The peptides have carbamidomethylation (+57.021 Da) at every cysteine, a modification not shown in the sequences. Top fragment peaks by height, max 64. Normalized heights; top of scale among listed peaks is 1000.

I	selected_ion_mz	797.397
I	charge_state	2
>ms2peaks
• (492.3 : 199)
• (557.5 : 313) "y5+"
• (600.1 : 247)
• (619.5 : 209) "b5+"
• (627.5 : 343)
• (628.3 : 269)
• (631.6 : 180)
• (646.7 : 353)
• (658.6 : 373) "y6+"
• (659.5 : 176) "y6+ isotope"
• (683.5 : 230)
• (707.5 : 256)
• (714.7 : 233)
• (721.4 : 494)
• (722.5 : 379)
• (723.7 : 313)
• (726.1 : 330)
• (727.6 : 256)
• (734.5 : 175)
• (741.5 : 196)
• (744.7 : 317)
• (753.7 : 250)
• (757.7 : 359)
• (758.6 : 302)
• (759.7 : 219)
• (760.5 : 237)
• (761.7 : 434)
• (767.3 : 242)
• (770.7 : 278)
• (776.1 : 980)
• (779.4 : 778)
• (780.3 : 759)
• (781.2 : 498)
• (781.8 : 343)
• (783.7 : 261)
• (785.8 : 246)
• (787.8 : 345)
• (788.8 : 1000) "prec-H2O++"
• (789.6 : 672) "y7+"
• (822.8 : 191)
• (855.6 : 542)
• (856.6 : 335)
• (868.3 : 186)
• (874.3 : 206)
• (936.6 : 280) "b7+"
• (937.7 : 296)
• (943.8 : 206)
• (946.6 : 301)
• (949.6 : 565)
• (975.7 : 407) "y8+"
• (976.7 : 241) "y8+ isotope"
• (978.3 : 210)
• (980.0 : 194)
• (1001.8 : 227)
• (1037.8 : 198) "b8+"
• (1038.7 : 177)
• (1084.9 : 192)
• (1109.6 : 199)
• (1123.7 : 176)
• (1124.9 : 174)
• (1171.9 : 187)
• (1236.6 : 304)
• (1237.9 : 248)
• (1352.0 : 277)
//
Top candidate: TAIWFWMTAQNPK (confidence 30%) or none of these (confidence 70%)

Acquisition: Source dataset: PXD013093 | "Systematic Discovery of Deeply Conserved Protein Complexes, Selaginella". The sample material stems from Selaginella moellendorffii. Sample details: run type: fraction series; material: green tissue; extract: native protein extract, size exclusion chromatography; fraction: SEC fraction 30. Proteins were proteolysed with trypsin. The data come from Orbitrap Fusion Lumos. The fragment scans are low resolution (about ±0.5 m/z).